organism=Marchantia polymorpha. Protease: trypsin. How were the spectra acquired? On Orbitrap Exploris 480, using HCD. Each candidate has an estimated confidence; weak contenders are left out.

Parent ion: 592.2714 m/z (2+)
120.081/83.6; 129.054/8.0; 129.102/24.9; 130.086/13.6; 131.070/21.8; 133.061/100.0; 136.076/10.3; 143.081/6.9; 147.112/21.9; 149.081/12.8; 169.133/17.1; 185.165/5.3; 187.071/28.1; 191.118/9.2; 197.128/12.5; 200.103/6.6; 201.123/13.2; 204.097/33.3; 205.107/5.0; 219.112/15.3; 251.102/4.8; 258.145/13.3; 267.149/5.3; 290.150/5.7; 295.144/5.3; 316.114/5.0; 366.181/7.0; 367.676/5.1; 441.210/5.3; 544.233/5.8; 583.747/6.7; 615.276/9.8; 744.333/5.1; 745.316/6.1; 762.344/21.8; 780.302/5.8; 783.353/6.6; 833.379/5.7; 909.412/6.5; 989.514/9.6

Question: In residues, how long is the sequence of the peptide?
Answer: Peptide length = 11 residues.

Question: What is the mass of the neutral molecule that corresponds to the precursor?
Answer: Using (m/z − 1.00728) × 2, the mass is 1182.528 Da.

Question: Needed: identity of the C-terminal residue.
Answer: Residue: asparagine (N).

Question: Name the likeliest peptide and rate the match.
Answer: GNKDEAFFAAN [very high]

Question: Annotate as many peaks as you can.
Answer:
* 120.081 = imm. F
* 133.061 = y1
* 143.081 = internal AA
* 187.071 = y2-17
* 191.118 = internal AF-28
* 204.097 = y2
* 219.112 = internal AF
* 267.149 = internal FF-28
* 290.150 = internal FAA
* 295.144 = internal FF
* 316.114 = internal DEA
* 366.181 = internal AFF
* 544.233 = b5
* 615.276 = b6
* 744.333 = b7-18
* 745.316 = b7-17
* 762.344 = b7
* 909.412 = b8

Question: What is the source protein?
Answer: 5-methyltetrahydropteroyltriglutamate--homocysteine S-methyltransferase (Mp_1g04570, A0AAF6ALH6), residues 450 to 460; the same sequence is also encoded elsewhere (other genes: 1).

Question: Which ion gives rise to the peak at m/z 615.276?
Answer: The peak at m/z 615.276 is the ion b6, which here means the first 6 residues (GNKDEA), charge 1+.

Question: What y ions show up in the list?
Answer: y1 and y2.